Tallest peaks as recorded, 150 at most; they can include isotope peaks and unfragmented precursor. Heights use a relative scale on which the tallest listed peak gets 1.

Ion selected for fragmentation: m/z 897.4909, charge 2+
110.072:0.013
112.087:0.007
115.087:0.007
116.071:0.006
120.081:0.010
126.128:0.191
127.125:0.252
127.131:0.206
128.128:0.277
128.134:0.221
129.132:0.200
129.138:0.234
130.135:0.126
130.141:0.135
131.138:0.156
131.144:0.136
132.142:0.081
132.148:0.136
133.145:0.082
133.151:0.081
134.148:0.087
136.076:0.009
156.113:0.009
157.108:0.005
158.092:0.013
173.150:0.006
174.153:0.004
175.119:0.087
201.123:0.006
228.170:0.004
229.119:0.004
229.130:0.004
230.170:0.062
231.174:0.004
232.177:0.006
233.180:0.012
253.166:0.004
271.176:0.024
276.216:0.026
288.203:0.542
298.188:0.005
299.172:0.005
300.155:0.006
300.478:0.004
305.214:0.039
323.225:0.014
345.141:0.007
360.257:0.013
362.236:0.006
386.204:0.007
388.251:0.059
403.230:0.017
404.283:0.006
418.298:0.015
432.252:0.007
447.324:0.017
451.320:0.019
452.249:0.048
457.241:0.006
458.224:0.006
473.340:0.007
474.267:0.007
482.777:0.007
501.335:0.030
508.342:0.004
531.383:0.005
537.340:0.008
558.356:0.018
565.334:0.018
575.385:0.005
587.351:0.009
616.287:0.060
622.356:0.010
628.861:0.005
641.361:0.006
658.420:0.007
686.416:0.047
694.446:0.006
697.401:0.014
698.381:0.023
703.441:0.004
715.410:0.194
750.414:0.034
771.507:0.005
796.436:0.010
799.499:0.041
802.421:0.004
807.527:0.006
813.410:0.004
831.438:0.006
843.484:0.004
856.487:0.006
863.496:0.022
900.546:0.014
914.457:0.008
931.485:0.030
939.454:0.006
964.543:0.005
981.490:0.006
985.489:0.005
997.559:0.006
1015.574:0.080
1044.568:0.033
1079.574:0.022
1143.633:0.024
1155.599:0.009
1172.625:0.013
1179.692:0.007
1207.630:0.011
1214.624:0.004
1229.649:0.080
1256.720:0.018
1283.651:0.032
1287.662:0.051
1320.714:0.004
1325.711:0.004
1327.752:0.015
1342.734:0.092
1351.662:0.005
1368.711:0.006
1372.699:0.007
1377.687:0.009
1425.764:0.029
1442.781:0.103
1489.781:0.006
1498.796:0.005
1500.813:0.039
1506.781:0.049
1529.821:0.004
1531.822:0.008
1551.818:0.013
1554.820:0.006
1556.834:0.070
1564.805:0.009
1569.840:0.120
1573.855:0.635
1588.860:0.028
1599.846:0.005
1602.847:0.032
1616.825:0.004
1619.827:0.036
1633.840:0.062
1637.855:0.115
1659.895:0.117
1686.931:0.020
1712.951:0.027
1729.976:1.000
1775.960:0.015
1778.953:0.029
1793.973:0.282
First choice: (+304.21)-M(+15.99)LGQLTDQLADLR, confident, 99%
Formula: C70[13C]7H133N19[15N]2O25S
Mass error: -0.3 ppm
Intensity explained: 61%
Bonds covered: 12 of 12
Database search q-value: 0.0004
Observed mass: 1792.967 Da
Order not fixed by the main ion series: none
Marked peaks: [(112.09, "imm R-NH3"), (126.13, "tag reporter"), (127.13, "tag reporter"), (127.13, "tag reporter"), (128.13, "tag reporter"), (128.13, "tag reporter"), (129.13, "tag reporter"), (129.14, "tag reporter"), (130.14, "tag reporter"), (130.14, "tag reporter"), (131.14, "tag reporter"), (131.14, "tag reporter"), (132.14, "tag reporter"), (132.15, "tag reporter"), (133.15, "tag reporter"), (133.15, "tag reporter"), (134.15, "tag reporter"), (157.11, "y1-H2O"), (158.09, "y1-NH3"), (175.12, "y1"), (271.18, "y2-NH3"), (288.20, "y2"), (299.17, "internal-LGQ"), (300.16, "internal-LAD"), (305.21, "whole tag"), (345.14, "internal-TDQ"), (386.20, "y3-NH3"), (403.23, "y3"), (452.25, "b1"), (457.24, "y4-NH3"), (458.22, "internal-QLTD"), (474.27, "y4"), (501.34, "b2-CH4SO"), (537.34, "a2"), (558.36, "b3-CH4SO"), (565.33, "b2"), (587.35, "y5"), (622.36, "b3"), (686.42, "b4-CH4SO"), (697.40, "y6-H2O"), (698.38, "y6-NH3"), (715.41, "y6"), (750.41, "b4"), (799.50, "b5-CH4SO"), (813.41, "y7-NH3"), (863.50, "b5"), (900.55, "b6-CH4SO"), (914.46, "y8-NH3"), (931.49, "y8"), (964.54, "b6"), (1015.57, "b7-CH4SO"), (1044.57, "y9"), (1079.57, "b7"), (1143.63, "b8-CH4SO"), (1155.60, "y10-NH3"), (1172.63, "y10"), (1207.63, "b8"), (1229.65, "y11"), (1256.72, "b9-CH4SO"), (1320.71, "b9"), (1325.71, "y12-NH3"), (1327.75, "b10-CH4SO"), (1342.73, "y12"), (1442.78, "b11-CH4SO"), (1506.78, "b11"), (1602.85, "b12-NH3"), (1793.97, "parent")]

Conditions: Sampled organism(s): Python bivittatus. Sample details: material: heart ventricle tissue; mixed: pooled feeding timepoints (TMT multiplex). Protease: trypsin. Which instrument? Q Exactive HF-X. Peaks come from MaxQuant's processed lists, in which most multiply charged fragments are given as 1+.